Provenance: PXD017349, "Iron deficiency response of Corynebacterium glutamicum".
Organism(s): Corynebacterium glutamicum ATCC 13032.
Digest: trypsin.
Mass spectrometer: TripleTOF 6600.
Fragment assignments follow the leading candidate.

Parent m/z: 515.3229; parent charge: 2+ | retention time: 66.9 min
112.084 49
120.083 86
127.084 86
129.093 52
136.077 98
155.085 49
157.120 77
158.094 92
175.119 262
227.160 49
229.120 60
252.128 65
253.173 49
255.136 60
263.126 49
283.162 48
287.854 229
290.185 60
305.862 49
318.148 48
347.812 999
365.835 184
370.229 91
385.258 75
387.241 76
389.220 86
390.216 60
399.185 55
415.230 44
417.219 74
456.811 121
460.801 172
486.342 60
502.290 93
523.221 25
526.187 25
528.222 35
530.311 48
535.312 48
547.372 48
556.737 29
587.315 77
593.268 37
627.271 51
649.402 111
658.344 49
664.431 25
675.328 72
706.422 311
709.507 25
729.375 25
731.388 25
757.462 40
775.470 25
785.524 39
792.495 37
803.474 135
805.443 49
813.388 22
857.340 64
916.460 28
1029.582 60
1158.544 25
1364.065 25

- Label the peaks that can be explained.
  175.119 y1, 486.342 y4, 649.402 y5, 706.422 y6, 803.474 y7, 158.094 y1-NH3, 136.077 imm Y

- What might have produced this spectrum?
  LLPGYVLVR
Estimated confidence: 0.99
Next best: none

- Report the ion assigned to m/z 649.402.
  m/z 649.402, ion y5, the last 5 residues (YVLVR), charge 1+.

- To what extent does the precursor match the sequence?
  Computed m/z 515.3264, giving -6.8 ppm error.

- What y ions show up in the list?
  y1, y4, y5, y6 and y7.